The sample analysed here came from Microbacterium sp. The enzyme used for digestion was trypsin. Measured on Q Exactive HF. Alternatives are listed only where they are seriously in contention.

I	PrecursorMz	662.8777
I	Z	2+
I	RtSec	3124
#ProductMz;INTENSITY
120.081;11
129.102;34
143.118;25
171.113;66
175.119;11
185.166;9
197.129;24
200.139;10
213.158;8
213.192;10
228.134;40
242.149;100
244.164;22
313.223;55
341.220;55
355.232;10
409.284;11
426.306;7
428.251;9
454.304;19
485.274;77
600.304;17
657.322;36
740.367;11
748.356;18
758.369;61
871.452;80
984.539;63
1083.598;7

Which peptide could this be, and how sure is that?
IGAVLLTGN[+0.9840]GPSPK
Match probability: 0.99

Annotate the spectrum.
y1-H2O 129.102 | a2 143.118 | b2 171.113 | int. VL-CO 185.166 | int. VL 213.158 | int. GAV 228.134 | b3 242.149 | y2 244.164 | a4 313.223 | b4 341.220 | a5 426.306 | y4 428.251 | b5 454.304 | y5 485.274 | y6 600.304 | y7 657.322 | y8-H2O 740.367 | y8 758.369 | y9 871.452 | y10 984.539 | y11 1083.598

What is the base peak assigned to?
m/z 242.149 corresponds to b3, i.e. the first 3 residues (IGA), charge 1+.